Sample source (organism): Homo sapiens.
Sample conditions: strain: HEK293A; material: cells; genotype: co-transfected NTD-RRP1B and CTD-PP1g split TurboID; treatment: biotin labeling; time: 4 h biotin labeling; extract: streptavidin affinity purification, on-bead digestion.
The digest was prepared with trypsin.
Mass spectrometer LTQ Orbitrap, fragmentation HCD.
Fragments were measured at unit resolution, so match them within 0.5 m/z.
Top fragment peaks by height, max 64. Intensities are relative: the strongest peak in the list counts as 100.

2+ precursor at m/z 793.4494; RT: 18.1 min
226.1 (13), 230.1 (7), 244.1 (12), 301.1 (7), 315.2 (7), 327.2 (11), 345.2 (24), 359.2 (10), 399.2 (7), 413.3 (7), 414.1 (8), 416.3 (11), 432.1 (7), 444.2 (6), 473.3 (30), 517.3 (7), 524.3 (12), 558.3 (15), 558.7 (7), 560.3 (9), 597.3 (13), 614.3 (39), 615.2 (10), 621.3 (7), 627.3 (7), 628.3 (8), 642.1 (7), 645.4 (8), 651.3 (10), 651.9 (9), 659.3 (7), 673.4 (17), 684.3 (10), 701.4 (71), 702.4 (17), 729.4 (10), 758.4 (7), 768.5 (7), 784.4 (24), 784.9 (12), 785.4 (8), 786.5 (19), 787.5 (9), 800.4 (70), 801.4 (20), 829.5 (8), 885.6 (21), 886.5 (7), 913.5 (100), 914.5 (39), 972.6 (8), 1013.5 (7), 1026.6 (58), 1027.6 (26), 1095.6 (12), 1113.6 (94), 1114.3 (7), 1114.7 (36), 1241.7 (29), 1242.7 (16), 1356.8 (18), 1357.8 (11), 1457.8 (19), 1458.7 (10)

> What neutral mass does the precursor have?
Take the m/z, subtract 1.00728, multiply what remains by 2, and you get 1584.884 Da.

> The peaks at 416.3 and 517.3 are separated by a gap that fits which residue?
The residue mass of threonine (T) is 101.0, which matches the gap of 101.0.

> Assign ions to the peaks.
y_9+ 913.5
y_11+ 1113.6
y_7+ 701.4
y_8+ 800.4
y_10+ 1026.6
y_6+ 614.3
y_9+ isotope 914.5
b_4+ 473.3
y_12+ 1241.7
y_10+ isotope 1027.6
b_3+ 345.2
prec-H2O++ 784.4
b_8+ 885.6
y_8+ isotope 801.4
b_7+ 786.5
y_14+ 1457.8
y_13+ 1356.8
b_6+ 673.4
y_7+ isotope 702.4
y_12+ isotope 1242.7
y_6-NH3+ 597.3
y_2-H2O+ 244.1
y_11-H2O+ 1095.6
y_13+ isotope 1357.8
b_3-H2O+ 327.2
y_4+ 416.3
y_14+ isotope 1458.7
y_7-NH3+ 684.3
y_14++ 729.4
y_3+ 359.2
y_6+ isotope 615.2
b_7+ isotope 787.5
b_5+ 560.3
a_6+ 645.4
b_9+ 972.6
b_8+ isotope 886.5
y_4-NH3+ 399.2
a_7+ 758.4
b_7-H2O+ 768.5
y_12++ 621.3
y_5+ 517.3
b_2+ 230.1

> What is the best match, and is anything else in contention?
KTDKSILVSPTGPSR [99%]

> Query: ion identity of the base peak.
The signal at m/z 913.5 is annotated y_9+: the last 9 residues (LVSPTGPSR), charge 1+.

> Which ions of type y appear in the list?
y3, y4, y5, y6, y7, y8, y9, y10, y11, y12, y13 and y14.

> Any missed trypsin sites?
n = 2; after K1 and K4.

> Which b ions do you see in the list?
b2, b3, b4, b5, b6, b7, b8 and b9.